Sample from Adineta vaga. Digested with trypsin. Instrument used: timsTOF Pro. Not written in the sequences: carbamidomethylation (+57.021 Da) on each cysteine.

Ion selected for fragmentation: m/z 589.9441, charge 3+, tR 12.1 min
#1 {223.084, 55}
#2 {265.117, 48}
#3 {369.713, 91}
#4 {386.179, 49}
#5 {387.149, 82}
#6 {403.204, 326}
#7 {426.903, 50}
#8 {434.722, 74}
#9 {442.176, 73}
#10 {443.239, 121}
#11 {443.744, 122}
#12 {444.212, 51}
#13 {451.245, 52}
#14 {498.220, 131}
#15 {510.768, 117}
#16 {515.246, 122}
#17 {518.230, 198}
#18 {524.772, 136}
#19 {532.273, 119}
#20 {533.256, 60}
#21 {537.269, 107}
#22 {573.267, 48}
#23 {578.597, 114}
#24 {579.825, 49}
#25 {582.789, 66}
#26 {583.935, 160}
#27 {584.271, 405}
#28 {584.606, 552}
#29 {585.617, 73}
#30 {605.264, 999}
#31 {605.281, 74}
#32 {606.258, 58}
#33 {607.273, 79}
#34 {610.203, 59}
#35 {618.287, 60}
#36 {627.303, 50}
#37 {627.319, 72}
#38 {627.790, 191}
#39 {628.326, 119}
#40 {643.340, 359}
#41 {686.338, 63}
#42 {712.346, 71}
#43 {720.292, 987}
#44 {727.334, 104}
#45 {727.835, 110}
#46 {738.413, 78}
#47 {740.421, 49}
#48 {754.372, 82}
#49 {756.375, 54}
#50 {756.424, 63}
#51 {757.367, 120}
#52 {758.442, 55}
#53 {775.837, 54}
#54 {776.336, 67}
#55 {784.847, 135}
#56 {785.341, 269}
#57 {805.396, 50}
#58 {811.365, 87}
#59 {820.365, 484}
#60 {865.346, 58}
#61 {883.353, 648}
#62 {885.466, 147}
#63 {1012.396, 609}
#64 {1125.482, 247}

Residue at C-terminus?
Arginine, symbol R.

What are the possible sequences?
KADAEKLEYDSDNGGR
Est. probability: 99%

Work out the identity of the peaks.
369.713  b7-H2O++
386.179  y4-NH3
387.149  internal ADAE
403.204  y4
434.722  b8-NH3++
442.176  y8++
443.239  b8++
443.744  b8++ iso1
444.212  internal DAEK
498.220  b5-NH3
515.246  b5
518.230  y5
524.772  b9++
583.935  p-H2O+++
584.271  p-NH3+++
584.606  p-NH3+++ iso1
605.264  y6
618.287  y11-H2O++
643.340  b6
720.292  y7
727.334  y13++
727.835  y13++ iso1
738.413  b7-H2O
756.424  b7
775.837  y14-H2O++
776.336  y14-NH3++
784.847  y14++
811.365  y15-H2O++
820.365  y15++
865.346  y8-H2O
883.353  y8
885.466  b8
1012.396  y9
1125.482  y10

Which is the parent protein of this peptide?
FACT complex subunit (EDS130_LOCUS4268, A0A813S329, Adineta ricciae), residues 1429 to 1444; it is shared, with other genes numbering 8.

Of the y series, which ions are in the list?
y4, y5, y6, y7, y8, y9, y10, y13, y14 and y15.

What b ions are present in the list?
b5, b6, b7, b8 and b9.